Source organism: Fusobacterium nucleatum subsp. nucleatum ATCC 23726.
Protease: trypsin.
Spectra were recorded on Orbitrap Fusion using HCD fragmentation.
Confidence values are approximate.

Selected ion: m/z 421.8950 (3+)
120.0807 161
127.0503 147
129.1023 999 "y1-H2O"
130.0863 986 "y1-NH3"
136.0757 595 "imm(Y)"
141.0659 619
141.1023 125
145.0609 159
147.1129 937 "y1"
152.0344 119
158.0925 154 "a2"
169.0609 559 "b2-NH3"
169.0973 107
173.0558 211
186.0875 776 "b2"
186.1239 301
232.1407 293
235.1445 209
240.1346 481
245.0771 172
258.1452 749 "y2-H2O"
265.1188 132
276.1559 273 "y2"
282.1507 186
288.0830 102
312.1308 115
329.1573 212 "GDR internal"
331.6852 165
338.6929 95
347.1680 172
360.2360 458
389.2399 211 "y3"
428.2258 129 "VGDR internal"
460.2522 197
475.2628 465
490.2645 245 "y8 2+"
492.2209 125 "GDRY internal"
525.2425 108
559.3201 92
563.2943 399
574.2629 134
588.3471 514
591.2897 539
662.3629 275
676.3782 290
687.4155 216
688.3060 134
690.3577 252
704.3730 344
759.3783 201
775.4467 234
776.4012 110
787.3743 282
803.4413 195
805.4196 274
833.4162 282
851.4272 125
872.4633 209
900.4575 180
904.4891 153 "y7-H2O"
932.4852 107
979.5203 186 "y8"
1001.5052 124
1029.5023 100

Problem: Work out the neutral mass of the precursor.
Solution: In daltons, 1262.663, from (m/z − 1.00728) × 3.

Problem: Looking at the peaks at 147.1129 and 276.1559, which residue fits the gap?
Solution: The difference is 129.0430, which corresponds to glutamate (E), residue mass 129.0426.

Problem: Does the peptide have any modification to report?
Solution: No modification to report.

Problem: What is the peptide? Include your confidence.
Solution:
1. ANVGDRYVLEK	99%

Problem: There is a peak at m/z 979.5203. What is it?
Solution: m/z 979.5203 corresponds to y8, i.e. the last 8 residues (GDRYVLEK), charge 1+.